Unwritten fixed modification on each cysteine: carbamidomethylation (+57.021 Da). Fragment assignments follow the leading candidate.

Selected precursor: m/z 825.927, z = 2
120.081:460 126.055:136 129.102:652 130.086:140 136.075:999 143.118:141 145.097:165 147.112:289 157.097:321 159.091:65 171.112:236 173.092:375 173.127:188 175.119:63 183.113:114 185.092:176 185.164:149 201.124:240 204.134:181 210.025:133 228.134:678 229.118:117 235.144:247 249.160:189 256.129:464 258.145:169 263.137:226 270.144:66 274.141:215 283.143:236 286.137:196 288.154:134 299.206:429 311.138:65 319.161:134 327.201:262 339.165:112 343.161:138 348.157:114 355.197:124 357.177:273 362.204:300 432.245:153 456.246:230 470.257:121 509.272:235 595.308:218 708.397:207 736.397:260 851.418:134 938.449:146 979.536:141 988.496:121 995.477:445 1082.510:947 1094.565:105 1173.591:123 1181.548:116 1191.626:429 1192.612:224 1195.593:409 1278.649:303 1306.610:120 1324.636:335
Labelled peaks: 147.112 y1; 362.204 y4; 509.272 y5; 736.397 y8; 851.418 y9; 938.449 y10; 995.477 y11; 1082.510 y12; 1195.593 y13; 1324.636 y14; 171.112 b2; 228.134 b3; 327.201 b4; 456.246 b5; 129.102 y1-H2O; 130.086 y1-NH3; 288.154 y3-NH3; 143.118 a2; 299.206 a4; 258.145 int ISG; 286.137 int GVE; 343.161 int DGGL; 357.177 int AGVE; 120.081 F immonium
Peptide: VAGVEISGSDGGLFGGTK (prob. 0.90)
PTMs: none | Calculated monoisotopic mass: 1649.8261 Da | Intensity explained: 49% | Precursor neutral mass: 1649.839 Da | Stretches of unproven order: V1-A2, G11-L13, G15-T17

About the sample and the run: Experimental condition: organism: human gut metagenome; material: feces; clinical group: healthy; extract: protein fraction from sequential DNA/RNA/protein extraction, in-gel tryptic digest. Proteolysis: trypsin. Mass spectrometer used: Q Exactive HF.